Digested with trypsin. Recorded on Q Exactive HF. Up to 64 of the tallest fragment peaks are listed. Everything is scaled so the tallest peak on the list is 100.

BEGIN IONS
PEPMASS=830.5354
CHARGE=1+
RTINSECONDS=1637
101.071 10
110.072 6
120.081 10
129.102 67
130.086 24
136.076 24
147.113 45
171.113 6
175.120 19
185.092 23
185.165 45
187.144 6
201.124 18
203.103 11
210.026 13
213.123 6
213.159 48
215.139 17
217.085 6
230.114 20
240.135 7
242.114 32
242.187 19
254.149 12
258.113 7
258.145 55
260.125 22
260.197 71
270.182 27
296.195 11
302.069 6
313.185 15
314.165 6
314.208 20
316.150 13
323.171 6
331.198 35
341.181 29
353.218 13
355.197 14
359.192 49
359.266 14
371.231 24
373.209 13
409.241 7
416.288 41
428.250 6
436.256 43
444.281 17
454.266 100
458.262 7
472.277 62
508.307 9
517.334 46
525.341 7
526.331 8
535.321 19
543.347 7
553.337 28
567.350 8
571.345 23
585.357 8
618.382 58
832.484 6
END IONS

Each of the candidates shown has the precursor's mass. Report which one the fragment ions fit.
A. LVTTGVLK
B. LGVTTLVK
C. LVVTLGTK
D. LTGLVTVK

LVTTGVLK (A). Matched b and y ions per candidate: 10 for A, 7 for B, 3 for C and 3 for D.

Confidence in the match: near certain, 99%
Annotation:
y(1)-H2O 129.102
y(1) 147.113
int TT-H2O 185.092
a(2) 185.165
int VT 201.124
int TT 203.103
b(2) 213.159
int TGV-H2O 240.135
int TTG-H2O 242.114
y(2)-H2O 242.187
int TGV 258.145
int TTG 260.125
y(2) 260.197
int GVL 270.182
b(3) 314.208
int VTTG 359.192
y(3) 359.266
int TGVL 371.231
y(4) 416.288
a(5) 444.281
b(5)-H2O 454.266
b(5) 472.277
y(5) 517.334
a(6) 543.347
b(6)-H2O 553.337
b(6) 571.345
y(6) 618.382